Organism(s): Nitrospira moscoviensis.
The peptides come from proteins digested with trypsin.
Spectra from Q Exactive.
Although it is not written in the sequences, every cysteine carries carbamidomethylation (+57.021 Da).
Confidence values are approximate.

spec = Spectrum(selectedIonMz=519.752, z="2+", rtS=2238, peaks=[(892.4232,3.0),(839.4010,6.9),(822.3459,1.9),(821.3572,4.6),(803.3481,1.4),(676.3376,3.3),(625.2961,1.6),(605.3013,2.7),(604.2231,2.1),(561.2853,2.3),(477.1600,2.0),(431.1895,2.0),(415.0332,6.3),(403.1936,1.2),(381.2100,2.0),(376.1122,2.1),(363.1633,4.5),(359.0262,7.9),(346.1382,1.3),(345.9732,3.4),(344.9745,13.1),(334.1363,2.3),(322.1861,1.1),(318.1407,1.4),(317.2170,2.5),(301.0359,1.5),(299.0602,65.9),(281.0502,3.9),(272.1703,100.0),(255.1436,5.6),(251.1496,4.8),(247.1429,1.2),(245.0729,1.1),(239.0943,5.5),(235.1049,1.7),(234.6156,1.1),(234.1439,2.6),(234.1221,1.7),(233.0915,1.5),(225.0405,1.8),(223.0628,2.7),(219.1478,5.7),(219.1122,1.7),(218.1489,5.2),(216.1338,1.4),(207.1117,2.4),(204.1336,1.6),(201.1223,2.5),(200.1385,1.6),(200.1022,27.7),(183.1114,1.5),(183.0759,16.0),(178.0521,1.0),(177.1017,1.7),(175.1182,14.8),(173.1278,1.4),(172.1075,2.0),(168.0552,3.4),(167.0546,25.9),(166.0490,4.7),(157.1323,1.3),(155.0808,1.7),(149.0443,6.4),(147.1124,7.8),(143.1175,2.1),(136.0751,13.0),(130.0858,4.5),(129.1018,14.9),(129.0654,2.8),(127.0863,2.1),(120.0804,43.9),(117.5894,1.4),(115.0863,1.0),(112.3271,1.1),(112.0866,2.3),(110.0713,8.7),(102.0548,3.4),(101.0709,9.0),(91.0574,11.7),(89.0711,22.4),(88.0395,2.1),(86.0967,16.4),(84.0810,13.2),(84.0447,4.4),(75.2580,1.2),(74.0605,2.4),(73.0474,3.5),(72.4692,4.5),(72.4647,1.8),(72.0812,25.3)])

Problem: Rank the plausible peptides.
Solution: AQYAFADPR
Estimated probability: 98%
Lower-ranked matches: nothing close

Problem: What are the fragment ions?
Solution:
mz,ion
84.0447,Imm-Q-NH3
88.0395,Imm-D
101.0709,Imm-Q
112.0866,Imm-R-NH3
120.0804,Imm-F
136.0751,Imm-Y
172.1075,a2
175.1182,y1
183.0759,b2-NH3
200.1022,b2
255.1436,y2-NH3
272.1703,y2
334.1363,internal-FAD
346.1382,b3-NH3
363.1633,b3
431.1895,internal-FADP
605.3013,y5
676.3376,y6
839.4010,y7